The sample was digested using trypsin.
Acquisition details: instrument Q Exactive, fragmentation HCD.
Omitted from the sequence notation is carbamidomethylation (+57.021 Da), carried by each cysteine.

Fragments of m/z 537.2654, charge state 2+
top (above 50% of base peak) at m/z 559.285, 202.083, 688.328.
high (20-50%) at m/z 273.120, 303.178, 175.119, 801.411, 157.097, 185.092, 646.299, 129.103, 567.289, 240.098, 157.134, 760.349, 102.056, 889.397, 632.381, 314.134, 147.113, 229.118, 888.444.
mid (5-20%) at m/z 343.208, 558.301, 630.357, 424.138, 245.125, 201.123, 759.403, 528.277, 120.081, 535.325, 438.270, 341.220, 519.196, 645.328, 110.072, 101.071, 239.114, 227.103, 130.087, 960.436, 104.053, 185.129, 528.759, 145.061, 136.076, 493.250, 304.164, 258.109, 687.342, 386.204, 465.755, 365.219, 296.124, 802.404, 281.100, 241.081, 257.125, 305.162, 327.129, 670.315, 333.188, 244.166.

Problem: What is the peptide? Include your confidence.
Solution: {"SGGAIEPQ[Deamidated]GTR": 0.98}

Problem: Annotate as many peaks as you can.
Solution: y1 175.119 | y3 333.188 | y5 559.285 | y6 688.328 | y7 801.411 | b2 145.061 | b3 202.083 | b4 273.120 | b5 386.204 | y6-H2O 670.315 | a4 245.125 | imm. E 102.056

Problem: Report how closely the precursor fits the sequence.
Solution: The m/z should be 537.2647 in theory, so the error is +1.3 ppm.